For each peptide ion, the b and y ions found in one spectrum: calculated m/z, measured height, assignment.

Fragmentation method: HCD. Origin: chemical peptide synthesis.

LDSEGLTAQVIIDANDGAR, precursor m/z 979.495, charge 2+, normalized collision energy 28
moz:175.119, int:80, ion:y1;
moz:229.118, int:30, ion:b2;
moz:303.178, int:180, ion:y3;
moz:316.150, int:30, ion:b3;
moz:418.204, int:40, ion:y4;
moz:445.193, int:30, ion:b4;
moz:502.214, int:140, ion:b5;
moz:532.247, int:90, ion:y5;
moz:603.284, int:300, ion:y6;
moz:615.298, int:170, ion:b6;
moz:716.346, int:120, ion:b7;
moz:718.311, int:570, ion:y7;
moz:787.383, int:150, ion:b8;
moz:831.396, int:610, ion:y8;
moz:915.442, int:180, ion:b9;
moz:944.480, int:1000, ion:y9;
moz:1014.510, int:240, ion:b10;
moz:1043.548, int:620, ion:y10;
moz:1127.594, int:110, ion:b11;
moz:1171.607, int:590, ion:y11;
moz:1240.678, int:90, ion:b12;
moz:1242.644, int:580, ion:y12;
moz:1343.691, int:670, ion:y13;
moz:1355.705, int:120, ion:b13;
moz:1456.775, int:40, ion:y14;
moz:1513.797, int:120, ion:y15

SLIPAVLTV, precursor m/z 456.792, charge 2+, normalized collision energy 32
moz:118.086, int:392, ion:y1;
moz:201.123, int:1000, ion:b2;
moz:219.134, int:823, ion:y2;
moz:314.207, int:405, ion:b3;
moz:482.297, int:266, ion:b5;
moz:581.366, int:418, ion:b6;
moz:599.376, int:139, ion:y6;
moz:694.450, int:63, ion:b7

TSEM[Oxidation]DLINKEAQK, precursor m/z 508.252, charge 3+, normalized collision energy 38
moz:147.113, int:500, ion:y1;
moz:189.087, int:600, ion:b2;
moz:275.171, int:170, ion:y2;
moz:302.177, int:70, ion:y5^2+;
moz:318.130, int:20, ion:b3;
moz:346.208, int:460, ion:y3;
moz:359.198, int:100, ion:y6^2+;
moz:415.740, int:120, ion:y7^2+;
moz:465.165, int:30, ion:b4;
moz:472.282, int:150, ion:y8^2+;
moz:475.251, int:410, ion:y4;
moz:529.796, int:200, ion:y9^2+;
moz:580.192, int:120, ion:b5;
moz:603.346, int:350, ion:y5;
moz:667.835, int:30, ion:y11^2+;
moz:711.351, int:90, ion:y12^2+;
moz:717.389, int:1000, ion:y6;
moz:830.473, int:570, ion:y7;
moz:943.557, int:150, ion:y8;
moz:1058.584, int:210, ion:y9

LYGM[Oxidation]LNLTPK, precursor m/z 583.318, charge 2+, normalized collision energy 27
moz:147.113, int:140, ion:y1;
moz:244.166, int:230, ion:y2;
moz:277.155, int:200, ion:b2;
moz:334.176, int:60, ion:b3;
moz:345.213, int:110, ion:y3;
moz:445.244, int:40, ion:y8^2+;
moz:481.212, int:50, ion:b4;
moz:526.776, int:230, ion:y9^2+;
moz:572.340, int:70, ion:y5;
moz:685.424, int:140, ion:y6;
moz:708.339, int:20, ion:b6;
moz:821.423, int:40, ion:b7;
moz:832.460, int:60, ion:y7;
moz:889.481, int:1000, ion:y8;
moz:922.470, int:50, ion:b8;
moz:1052.544, int:240, ion:y9

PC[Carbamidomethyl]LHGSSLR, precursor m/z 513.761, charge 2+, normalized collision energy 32
moz:175.119, int:170, ion:y1;
moz:258.091, int:780, ion:b2;
moz:288.203, int:20, ion:y2;
moz:328.677, int:280, ion:y6^2+;
moz:371.175, int:270, ion:b3;
moz:375.235, int:40, ion:y3;
moz:385.219, int:120, ion:y7^2+;
moz:462.267, int:80, ion:y4;
moz:465.235, int:660, ion:y8^2+;
moz:508.234, int:110, ion:b4;
moz:519.289, int:780, ion:y5;
moz:565.255, int:20, ion:b5;
moz:652.287, int:10, ion:b6;
moz:656.347, int:1000, ion:y6;
moz:769.432, int:730, ion:y7;
moz:852.403, int:20, ion:b8;
moz:929.462, int:310, ion:y8

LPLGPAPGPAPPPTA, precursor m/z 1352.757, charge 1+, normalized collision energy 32
moz:288.155, int:120, ion:y3;
moz:381.250, int:40, ion:b4;
moz:385.208, int:370, ion:y4;
moz:482.261, int:1000, ion:y5;
moz:549.340, int:200, ion:b6;
moz:646.392, int:50, ion:b7;
moz:703.414, int:40, ion:b8;
moz:804.425, int:510, ion:y9;
moz:871.504, int:440, ion:b10;
moz:968.556, int:50, ion:b11;
moz:1029.536, int:70, ion:y12

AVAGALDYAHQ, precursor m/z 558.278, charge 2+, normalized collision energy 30
moz:147.076, int:450, ion:y1;
moz:171.113, int:980, ion:b2;
moz:242.150, int:220, ion:b3;
moz:284.135, int:450, ion:y2;
moz:299.171, int:170, ion:b4;
moz:355.172, int:190, ion:y3;
moz:370.208, int:100, ion:b5;
moz:373.677, int:40, ion:y6^2+;
moz:409.196, int:30, ion:y7^2+;
moz:473.225, int:70, ion:y9^2+;
moz:483.293, int:20, ion:b6;
moz:518.236, int:260, ion:y4;
moz:522.759, int:40, ion:y10^2+;
moz:633.263, int:490, ion:y5;
moz:746.347, int:460, ion:y6;
moz:817.384, int:180, ion:y7;
moz:832.420, int:20, ion:b9;
moz:874.405, int:580, ion:y8;
moz:945.442, int:1000, ion:y9

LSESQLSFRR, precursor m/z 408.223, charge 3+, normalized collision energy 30
moz:175.119, int:80, ion:y1;
moz:201.123, int:40, ion:b2;
moz:403.735, int:20, ion:y6^2+;
moz:447.251, int:230, ion:y7^2+;
moz:511.773, int:320, ion:y8^2+;
moz:555.289, int:1000, ion:y9^2+;
moz:565.320, int:20, ion:y4

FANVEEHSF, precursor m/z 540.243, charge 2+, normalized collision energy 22
moz:166.086, int:50, ion:y1;
moz:219.113, int:580, ion:b2;
moz:253.118, int:50, ion:y2;
moz:333.156, int:310, ion:b3;
moz:390.177, int:70, ion:y3;
moz:414.188, int:20, ion:b7^2+;
moz:431.190, int:180, ion:y7^2+;
moz:432.224, int:160, ion:b4;
moz:457.704, int:50, ion:b8^2+;
moz:466.709, int:60, ion:y8^2+;
moz:519.220, int:130, ion:y4;
moz:561.267, int:40, ion:b5;
moz:648.262, int:580, ion:y5;
moz:747.331, int:290, ion:y6;
moz:827.368, int:50, ion:b7;
moz:861.374, int:1000, ion:y7;
moz:914.400, int:30, ion:b8;
moz:932.411, int:240, ion:y8